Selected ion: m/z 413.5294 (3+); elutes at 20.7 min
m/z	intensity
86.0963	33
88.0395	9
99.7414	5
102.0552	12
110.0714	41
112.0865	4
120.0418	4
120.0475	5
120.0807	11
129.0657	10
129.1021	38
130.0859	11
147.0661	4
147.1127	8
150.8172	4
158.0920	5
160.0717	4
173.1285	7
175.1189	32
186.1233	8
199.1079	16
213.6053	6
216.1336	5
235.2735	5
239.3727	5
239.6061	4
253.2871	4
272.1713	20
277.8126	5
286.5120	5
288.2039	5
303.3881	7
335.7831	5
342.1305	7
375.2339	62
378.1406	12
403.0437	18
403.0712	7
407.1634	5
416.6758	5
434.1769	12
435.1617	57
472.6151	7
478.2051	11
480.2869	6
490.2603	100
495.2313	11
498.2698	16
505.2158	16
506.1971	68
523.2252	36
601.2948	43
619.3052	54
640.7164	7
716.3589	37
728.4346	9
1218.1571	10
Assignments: 490.2603 = y(4) | 506.1971 = b(5)-NH3 | 375.2339 = y(3) | 435.1617 = b(4)-NH3 | 619.3052 = y(5) | 601.2948 = y(5)-H2O | 110.0714 = H immonium | 716.3589 = y(6) | 523.2252 = b(5) | 86.0963 = L/I immonium | 175.1189 = y(1) | 505.2158 = b(5)-H2O | 378.1406 = b(3)-NH3 | 102.0552 = E immonium | 434.1769 = b(4)-H2O | 495.2313 = a(5) | 129.0657 = internal-GA | 88.0395 = D immonium | 342.1305 = internal-PED | 158.0920 = y(1)-NH3 | 288.2039 = y(2) | 112.0865 = R-NH3 immonium
Putative IDs:
- QEHGAPEDSIR (prob. 0.99)
PTMs: none; Calculated monoisotopic mass: 1237.5687 Da; Error: -1.9 ppm; Intensity explained: 69%; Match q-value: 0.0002; Neutral mass: 1237.566 Da; Residues whose order the peaks leave open: Q1-A5

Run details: The sample analysed here came from Schistosoma mansoni. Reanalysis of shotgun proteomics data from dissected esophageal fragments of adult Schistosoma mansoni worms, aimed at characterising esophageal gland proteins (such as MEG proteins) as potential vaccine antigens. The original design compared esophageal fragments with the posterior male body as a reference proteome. Sample details: material: esophageal fragment of adult worm; time: adult, 45 days after mouse infection. The peptides come from proteins digested with trypsin. Run on Q Exactive HF.